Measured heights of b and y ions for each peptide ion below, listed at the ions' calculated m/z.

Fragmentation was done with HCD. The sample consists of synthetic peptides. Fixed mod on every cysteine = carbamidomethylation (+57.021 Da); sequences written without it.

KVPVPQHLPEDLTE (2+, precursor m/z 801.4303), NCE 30
148.060 22 y1
228.171 53 b2
249.108 72 y2
325.223 6 b3
362.192 6 y3
424.292 33 b4
563.324 3 b10 2+
589.788 25 y10 2+
620.838 33 b11 2+
677.380 28 b12 2+
687.849 44 y12 2+
703.314 89 y6
727.904 39 b13 2+
737.383 3 y13 2+
786.462 17 b7
816.399 22 y7
899.546 50 b8
953.457 17 y8
1178.569 100 y10
1240.668 8 b11
1353.753 8 b12
1374.690 56 y12
1473.758 3 y13

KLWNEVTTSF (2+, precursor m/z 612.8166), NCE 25
166.086 76 y1
242.186 4 b2
253.118 100 y2
354.166 20 y3
385.713 6 b6 2+
428.266 9 b3
436.237 12 b7 2+
455.214 15 y4
486.761 1 b8 2+
542.309 3 b4
554.282 5 y5
671.351 18 b5
683.325 1 y6
770.420 49 b6
797.368 2 y7
871.467 43 b7
972.515 62 b8
983.447 2 y8
1059.547 50 b9

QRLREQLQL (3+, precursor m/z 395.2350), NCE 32
132.102 26 y1
277.680 5 b4 2+
285.167 2 b2
342.201 34 b5 2+
406.230 100 b6 2+
462.772 22 b7 2+
526.802 17 b8 2+
683.395 2 b5
811.453 3 b6
924.537 2 b7

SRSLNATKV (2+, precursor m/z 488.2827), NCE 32
118.086 5 y1
246.181 32 y2
315.172 2 b6 2+
347.229 5 y3
429.743 5 b8 2+
558.299 17 b5
629.337 41 b6
730.384 100 b7
858.479 7 b8

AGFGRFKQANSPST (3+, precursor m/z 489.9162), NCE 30
120.066 100 y1
129.066 19 b2
207.098 8 y2
245.132 1 b5 2+
276.134 3 b3
304.150 19 y3
382.714 2 b7 2+
446.743 14 b8 2+
482.262 10 b9 2+
539.283 22 b10 2+
582.799 82 b11 2+
596.807 5 y11 2+
631.325 19 b12 2+
636.325 10 b6
670.341 10 y12 2+
674.841 31 b13 2+
698.852 12 y13 2+
764.420 15 b7
892.479 7 b8
963.516 4 b9
1077.559 4 b10
1164.591 3 b11

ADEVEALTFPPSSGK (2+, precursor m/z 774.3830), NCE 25
147.113 3 y1
187.071 9 b2
204.134 3 y2
291.166 5 y3
316.114 25 b3
415.182 13 b4
475.251 7 y5
544.225 12 b5
572.304 100 y6
615.262 15 b6
719.372 37 y7
728.346 13 b7
820.420 50 y8
829.394 8 b8
933.504 32 y9
976.462 5 b9
1004.541 32 y10
1133.584 36 y11
1232.652 6 y12
1361.695 1 y13